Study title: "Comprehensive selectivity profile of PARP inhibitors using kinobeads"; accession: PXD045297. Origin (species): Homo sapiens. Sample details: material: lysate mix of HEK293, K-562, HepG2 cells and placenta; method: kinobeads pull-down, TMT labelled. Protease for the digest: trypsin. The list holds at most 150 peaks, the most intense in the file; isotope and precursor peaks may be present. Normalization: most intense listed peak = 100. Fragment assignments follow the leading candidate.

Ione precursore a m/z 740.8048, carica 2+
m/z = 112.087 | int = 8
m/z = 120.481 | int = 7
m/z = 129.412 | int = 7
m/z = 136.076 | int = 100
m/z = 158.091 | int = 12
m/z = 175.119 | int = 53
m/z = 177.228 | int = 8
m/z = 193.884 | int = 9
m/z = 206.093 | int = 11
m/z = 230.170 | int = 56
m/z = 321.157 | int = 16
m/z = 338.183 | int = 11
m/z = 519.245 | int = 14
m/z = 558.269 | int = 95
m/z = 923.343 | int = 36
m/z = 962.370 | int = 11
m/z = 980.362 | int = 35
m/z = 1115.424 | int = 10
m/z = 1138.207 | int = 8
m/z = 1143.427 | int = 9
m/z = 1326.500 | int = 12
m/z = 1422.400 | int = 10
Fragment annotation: 175.119 is y1 +R, 338.183 is y2 +Y, 558.269 is y4 +GY, 962.370 is y7 +C(+57.02)ED, 519.245 is b2 +(+229.16)-C(+57.02)E, 923.343 is b5 +C(+57.02)ED, 980.362 is b6 +G, 1143.427 is b7 +Y, 158.091 is y1-NH3, 321.157 is y2-NH3, 112.087 is R-NH3 immonium, 136.076 is Y immonium, 230.170 is intact tag
Possible peptides:
- (+229.16)-C(+57.02)EC(+57.02)EDGYYR (0.99)
PTMs: a TMT 6/10/11-plex tag on the N-terminus, carbamidomethylation on C1 and carbamidomethylation on C3; Precursor mass error: -0.7 ppm; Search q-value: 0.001; Neutral mass: 1479.595 Da; Stretches of unproven order: C1-E2, C3-D5